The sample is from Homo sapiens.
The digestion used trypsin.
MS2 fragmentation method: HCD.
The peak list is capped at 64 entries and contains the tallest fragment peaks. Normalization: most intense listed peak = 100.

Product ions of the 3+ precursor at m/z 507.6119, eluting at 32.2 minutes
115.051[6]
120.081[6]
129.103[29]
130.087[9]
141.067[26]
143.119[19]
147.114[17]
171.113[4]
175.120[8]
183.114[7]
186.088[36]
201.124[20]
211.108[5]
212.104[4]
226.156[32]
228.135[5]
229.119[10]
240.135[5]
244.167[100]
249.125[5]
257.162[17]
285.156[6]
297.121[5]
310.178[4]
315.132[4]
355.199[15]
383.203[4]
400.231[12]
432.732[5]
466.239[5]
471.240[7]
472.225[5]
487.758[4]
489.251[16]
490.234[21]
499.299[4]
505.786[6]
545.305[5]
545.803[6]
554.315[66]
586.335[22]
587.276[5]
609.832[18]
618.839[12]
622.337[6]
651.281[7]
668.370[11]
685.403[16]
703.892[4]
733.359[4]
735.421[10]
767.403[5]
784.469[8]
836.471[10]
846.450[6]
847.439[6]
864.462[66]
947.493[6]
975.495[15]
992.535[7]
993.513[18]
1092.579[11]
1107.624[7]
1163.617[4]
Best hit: GGAVQ(+0.98)PPRDGVLEPK
Confidence: 0.90
Competing matches: n/a
Mods: deamidation on Q5; Molecular formula: C66H109N19O22; Calculated mass: 1519.7995 Da; Share of listed intensity explained: 48%; Observed mass: 1519.814 Da
Marked peaks: 244.167 y2; 554.315 y10^2; 186.088 b3; 226.156 y2-18; 129.103 y1-18; 609.832 y11-18^2; 147.114 y1; 257.162 a4; 355.199 y3-18; 618.839 y11^2; 668.370 y12^2; 130.087 y1-17; 1107.624 y10; 622.337 int(PPRDGV); 115.051 b2; 545.803 y10-17^2; 505.786 y9^2; 285.156 b4; 545.305 y10-18^2; 228.135 int(GAV); 703.892 y13^2